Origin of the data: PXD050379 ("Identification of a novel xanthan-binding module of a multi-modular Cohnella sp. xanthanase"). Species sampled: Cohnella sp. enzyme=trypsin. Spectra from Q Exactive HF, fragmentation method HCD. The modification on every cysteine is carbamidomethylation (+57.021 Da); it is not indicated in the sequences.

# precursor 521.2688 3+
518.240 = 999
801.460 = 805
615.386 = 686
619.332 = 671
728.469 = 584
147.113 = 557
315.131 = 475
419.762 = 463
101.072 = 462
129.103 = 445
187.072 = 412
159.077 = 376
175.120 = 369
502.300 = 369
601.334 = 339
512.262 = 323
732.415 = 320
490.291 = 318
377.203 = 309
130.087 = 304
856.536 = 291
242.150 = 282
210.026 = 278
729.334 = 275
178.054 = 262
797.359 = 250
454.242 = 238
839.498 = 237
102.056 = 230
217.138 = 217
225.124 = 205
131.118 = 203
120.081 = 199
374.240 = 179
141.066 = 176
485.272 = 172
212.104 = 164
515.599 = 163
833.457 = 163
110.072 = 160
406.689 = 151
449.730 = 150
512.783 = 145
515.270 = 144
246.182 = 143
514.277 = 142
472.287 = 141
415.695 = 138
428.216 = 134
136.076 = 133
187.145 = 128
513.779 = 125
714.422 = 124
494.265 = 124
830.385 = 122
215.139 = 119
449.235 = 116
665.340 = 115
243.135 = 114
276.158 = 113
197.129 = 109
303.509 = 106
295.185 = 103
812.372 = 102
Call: M[+15.9949]RVDPNTLELTEK
Confidence in the match: 99%
Lower-ranked matches: none in contention
Calculated mass: 1560.7818 Da
Precursor error: +1.8 ppm
Backbone bonds with an ion: 8 of 12
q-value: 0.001
Precursor neutral mass: 1560.785 Da
Assignments:
imm. E	102.056
y1-H2O+	129.103
y1-NH3+	130.087
y1+	147.113
y2+	276.158
y3+	377.203
b7-H2O++	406.689
b7++	415.695
b4-CH4SO+	454.242
y4+	490.291
y9-H2O++	513.779
y9-NH3++	514.277
precursor-H2O+++	515.270
precursor-NH3+++	515.599
b4+	518.240
y5+	619.332
b6-CH4SO+	665.340
b6+	729.334
y6+	732.415
b7-H2O+	812.372
b7+	830.385
y7+	833.457